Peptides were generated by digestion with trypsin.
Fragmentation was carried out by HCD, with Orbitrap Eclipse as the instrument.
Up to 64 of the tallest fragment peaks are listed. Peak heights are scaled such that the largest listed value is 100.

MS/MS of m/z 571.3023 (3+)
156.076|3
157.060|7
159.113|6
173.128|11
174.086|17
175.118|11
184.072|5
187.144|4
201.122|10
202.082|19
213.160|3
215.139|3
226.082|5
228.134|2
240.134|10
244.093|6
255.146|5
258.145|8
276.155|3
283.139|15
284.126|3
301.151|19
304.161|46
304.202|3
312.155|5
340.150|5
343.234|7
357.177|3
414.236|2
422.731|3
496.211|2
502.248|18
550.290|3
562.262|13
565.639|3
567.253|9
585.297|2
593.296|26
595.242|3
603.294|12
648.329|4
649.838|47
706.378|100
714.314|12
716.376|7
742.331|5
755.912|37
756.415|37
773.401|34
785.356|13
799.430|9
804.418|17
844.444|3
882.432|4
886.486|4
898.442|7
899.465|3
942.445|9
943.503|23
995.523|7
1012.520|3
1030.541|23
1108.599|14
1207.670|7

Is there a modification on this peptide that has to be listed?
None.

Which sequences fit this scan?
NSVLLSRPEISPDER - 99%

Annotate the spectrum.
y1 175.118
y2 304.161
y8 942.445
y10^2 593.296
y11^2 649.838
y12^2 706.378
y13^2 755.912
y14^2 799.430
b2 202.082
b3 301.151
b4 414.236
b2-H2O 184.072
b3-H2O 283.139
b3-NH3 284.126
a2 174.086
internal-LS-CO 173.128
internal-LS 201.122
internal-VL 213.160
y13^2 isotope 756.415

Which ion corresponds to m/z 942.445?
That peak, m/z 942.445, is y8: the last 8 residues (PEISPDER), charge 1+.

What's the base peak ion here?
At m/z 706.378: y12^2, corresponding to the last 12 residues (LLSRPEISPDER), charge 2+.

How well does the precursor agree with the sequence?
-2.9 ppm, based on a calculated m/z of 571.3040.

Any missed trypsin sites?
None were missed.